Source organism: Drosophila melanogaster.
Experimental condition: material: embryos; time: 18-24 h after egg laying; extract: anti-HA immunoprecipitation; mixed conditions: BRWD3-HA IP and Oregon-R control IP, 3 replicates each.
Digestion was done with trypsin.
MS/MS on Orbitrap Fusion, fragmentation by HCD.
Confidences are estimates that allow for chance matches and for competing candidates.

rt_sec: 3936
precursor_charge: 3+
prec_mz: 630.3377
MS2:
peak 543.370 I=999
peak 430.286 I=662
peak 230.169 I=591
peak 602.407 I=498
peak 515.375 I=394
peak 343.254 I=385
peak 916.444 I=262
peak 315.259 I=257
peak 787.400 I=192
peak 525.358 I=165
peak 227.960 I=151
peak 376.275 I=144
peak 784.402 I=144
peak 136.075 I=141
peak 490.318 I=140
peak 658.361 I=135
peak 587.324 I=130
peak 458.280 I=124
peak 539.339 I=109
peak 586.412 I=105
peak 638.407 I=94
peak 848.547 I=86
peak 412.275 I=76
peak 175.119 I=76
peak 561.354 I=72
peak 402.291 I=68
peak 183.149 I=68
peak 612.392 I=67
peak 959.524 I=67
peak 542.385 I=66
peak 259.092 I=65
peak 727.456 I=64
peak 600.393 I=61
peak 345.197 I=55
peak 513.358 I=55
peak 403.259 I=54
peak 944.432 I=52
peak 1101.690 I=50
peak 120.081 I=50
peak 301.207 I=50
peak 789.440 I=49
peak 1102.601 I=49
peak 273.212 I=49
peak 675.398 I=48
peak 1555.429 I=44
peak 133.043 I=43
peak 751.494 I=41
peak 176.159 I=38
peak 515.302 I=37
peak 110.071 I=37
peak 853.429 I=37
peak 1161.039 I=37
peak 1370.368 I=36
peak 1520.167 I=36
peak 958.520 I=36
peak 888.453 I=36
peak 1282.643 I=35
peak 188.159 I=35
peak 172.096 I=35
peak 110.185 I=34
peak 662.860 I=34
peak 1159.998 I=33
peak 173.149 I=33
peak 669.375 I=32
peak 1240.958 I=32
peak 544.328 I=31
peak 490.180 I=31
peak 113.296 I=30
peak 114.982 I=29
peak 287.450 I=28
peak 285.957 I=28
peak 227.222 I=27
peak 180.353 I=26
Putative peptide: [TMT6plex]-DELAEEIANNANK[TMT6plex], 0.95
Mods: a TMT 6/10/11-plex tag on the N-terminus and a TMT 6/10/11-plex tag on K13; Calculated monoisotopic mass: 1887.9944 Da; Bond coverage: 10 of 12; Order taken from the database: E2-L3, I7-A8
Marked peaks:
tag ion 230.169
b1+ 345.197
y1+ 376.275
y2+ 490.318
y3-NH3+ 544.328
y3+ 561.354
b3+ 587.324
b4+ 658.361
y4+ 675.398
b5+ 787.400
y5+ 789.440
a6+ 888.453
b6+ 916.444
y8+ 1102.601